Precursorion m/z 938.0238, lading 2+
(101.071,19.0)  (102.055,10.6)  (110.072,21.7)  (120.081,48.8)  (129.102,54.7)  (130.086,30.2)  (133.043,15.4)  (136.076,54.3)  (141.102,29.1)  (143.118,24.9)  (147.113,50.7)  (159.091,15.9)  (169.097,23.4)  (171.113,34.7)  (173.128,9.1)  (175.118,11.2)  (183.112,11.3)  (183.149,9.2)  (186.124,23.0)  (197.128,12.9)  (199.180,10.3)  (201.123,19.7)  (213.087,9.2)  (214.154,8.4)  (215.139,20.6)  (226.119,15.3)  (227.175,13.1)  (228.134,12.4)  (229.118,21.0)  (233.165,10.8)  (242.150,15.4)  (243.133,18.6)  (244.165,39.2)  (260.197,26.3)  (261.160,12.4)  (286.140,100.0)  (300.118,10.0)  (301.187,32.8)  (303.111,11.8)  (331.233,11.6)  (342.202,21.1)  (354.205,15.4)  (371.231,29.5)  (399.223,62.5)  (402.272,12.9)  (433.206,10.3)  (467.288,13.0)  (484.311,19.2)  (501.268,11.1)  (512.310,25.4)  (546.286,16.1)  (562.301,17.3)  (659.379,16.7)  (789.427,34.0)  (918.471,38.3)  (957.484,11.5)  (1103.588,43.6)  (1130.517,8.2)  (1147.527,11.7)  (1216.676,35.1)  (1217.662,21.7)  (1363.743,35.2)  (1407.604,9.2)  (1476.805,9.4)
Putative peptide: GLDLLFLK(cam)EGGLC(cam)AALK
Assignment confidence: 85%
Not ruled out: GLDLLFLKE(cam)GGLC(cam)AALK (5%)
The peaks do not settle the modification site.
Mods: carbamidomethylation on K8 and carbamidomethylation on C13; Theoretical neutral mass: 1874.0336 Da; Precursor mass error: -0.3 ppm; Measured neutral mass: 1874.033 Da
Explained peaks for the leading candidate: [(286.140, "b3"), (399.223, "b4"), (129.102, "y1-H2O"), (147.113, "y1"), (120.081, "Imm-F"), (1103.588, "y10"), (918.471, "y9"), (1363.743, "y12"), (1216.676, "y11"), (171.113, "b2"), (789.427, "y8"), (130.086, "y1-NH3"), (371.231, "a4"), (260.197, "y2"), (512.310, "b5"), (143.118, "a2"), (342.202, "int(LDL)"), (229.118, "int(LD)"), (201.123, "int(LD-CO)"), (484.311, "a5"), (562.301, "y5"), (659.379, "b6"), (133.043, "Imm-C(cam)"), (227.175, "int(LL)"), (402.272, "y4"), (228.134, "int(GGL)"), (261.160, "int(LF)"), (303.111, "int(C(cam)AA)"), (331.233, "y3"), (233.165, "int(LF-CO)"), (102.055, "Imm-E"), (199.180, "int(LL-CO)")]

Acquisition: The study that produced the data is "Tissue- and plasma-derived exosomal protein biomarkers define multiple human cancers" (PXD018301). Species listed for the study: Homo sapiens and Mus musculus. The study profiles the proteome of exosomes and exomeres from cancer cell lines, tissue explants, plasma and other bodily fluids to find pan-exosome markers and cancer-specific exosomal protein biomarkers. Conditions of this sample: strain: Pan02 (pancreatic cancer cell line); material: exosomes from cell culture supernatant; extract: sequential ultracentrifugation, tryptic digest. Enzyme: trypsin. Fragmented using HCD.